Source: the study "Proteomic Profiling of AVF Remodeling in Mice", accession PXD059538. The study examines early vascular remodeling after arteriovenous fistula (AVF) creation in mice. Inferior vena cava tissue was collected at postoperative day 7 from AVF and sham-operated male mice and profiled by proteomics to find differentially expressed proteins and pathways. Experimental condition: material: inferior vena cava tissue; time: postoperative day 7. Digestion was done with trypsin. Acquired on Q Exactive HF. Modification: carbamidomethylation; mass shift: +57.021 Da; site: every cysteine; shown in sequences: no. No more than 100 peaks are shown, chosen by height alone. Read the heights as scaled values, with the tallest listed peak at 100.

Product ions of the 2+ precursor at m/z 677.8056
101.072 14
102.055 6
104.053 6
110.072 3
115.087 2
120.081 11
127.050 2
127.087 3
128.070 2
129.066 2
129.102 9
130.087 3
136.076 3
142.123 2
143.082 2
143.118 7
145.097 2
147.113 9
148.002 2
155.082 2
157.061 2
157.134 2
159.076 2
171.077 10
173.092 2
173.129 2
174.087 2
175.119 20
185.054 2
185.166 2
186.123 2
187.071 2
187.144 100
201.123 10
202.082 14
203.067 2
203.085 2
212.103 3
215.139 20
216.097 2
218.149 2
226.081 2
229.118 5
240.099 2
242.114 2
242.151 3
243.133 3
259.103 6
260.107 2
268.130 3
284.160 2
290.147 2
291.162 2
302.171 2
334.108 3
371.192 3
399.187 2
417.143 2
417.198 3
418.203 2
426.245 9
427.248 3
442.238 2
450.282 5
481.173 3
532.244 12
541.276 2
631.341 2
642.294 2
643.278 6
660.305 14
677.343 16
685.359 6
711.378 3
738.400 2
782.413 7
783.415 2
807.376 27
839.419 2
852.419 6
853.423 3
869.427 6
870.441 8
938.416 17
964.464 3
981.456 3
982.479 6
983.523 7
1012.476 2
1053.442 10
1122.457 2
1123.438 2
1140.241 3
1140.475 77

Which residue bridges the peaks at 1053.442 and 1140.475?
The difference is 87.033, which corresponds to serine (S), residue mass 87.032.

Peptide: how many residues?
11 amino acid residues.

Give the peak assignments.
175.12 [y1 +R]; 290.15 [y2 +D]; 532.24 [y4 +NQ]; 660.31 [y5 +Q]; 807.38 [y6 +F]; 938.42 [y7 +M]; 1053.44 [y8 +D]; 1140.48 [y9 +S]; 215.14 [b2 +TI]; 302.17 [b3 +S]; 417.20 [b4 +D]; 642.29 [y5-H2O]; 643.28 [y5-NH3]; 1122.46 [y9-H2O]; 1123.44 [y9-NH3]; 284.16 [b3-H2O]; 399.19 [b4-H2O]; 187.14 [a2]; 173.13 [internal-IS-CO]; 185.05 [internal-SD-H2O]; 201.12 [internal-IS]; 203.07 [internal-SD]; 334.11 [internal-SDM]; 481.17 [internal-SDMF]; 101.07 [imm Q]; 104.05 [imm M]; 120.08 [imm F]

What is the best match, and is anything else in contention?
* TISDMFQNQDR: almost certain

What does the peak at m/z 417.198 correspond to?
The signal at m/z 417.198 is annotated b4: the first 4 residues (TISD), charge 1+.

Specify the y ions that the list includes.
y1, y2, y4, y5, y6, y7, y8 and y9.